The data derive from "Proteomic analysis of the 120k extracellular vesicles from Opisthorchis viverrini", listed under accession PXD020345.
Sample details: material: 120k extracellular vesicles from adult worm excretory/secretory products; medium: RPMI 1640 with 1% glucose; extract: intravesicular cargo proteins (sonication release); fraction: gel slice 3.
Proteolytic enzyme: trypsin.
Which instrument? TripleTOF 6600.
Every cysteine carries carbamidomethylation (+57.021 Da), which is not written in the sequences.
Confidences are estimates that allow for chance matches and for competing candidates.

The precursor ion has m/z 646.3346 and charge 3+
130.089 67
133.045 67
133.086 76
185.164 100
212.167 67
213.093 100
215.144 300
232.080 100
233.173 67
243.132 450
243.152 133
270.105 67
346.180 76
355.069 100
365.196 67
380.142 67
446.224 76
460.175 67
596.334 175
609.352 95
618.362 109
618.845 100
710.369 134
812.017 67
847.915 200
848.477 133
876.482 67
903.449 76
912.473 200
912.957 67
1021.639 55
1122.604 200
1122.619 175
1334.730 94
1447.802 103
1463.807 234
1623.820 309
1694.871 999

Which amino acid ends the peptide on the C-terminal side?
R (arginine).

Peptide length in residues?
17 residues in total.

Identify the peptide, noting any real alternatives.
IEACEVLGELINHLGNR (99%)

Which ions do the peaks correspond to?
y3 346.180; y5 596.334; y6 710.369; y10 1122.604; y11(2+) 618.362; y12 1334.730; y13 1463.807; y14 1623.820; y15 1694.871; y15(2+) 847.915; y16(2+) 912.473; b2 243.132; y11-H2O(2+) 609.352; y16-H2O(2+) 903.449; a2 215.144; internal AC 232.080; internal INH 365.196; imm C(cam) 133.045

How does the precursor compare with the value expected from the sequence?
Compared with the calculated m/z (646.3352), the error amounts to -0.9 ppm.

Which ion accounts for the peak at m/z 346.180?
At m/z 346.180 the ion is y3, which denotes the last 3 residues (GNR), charge 1+.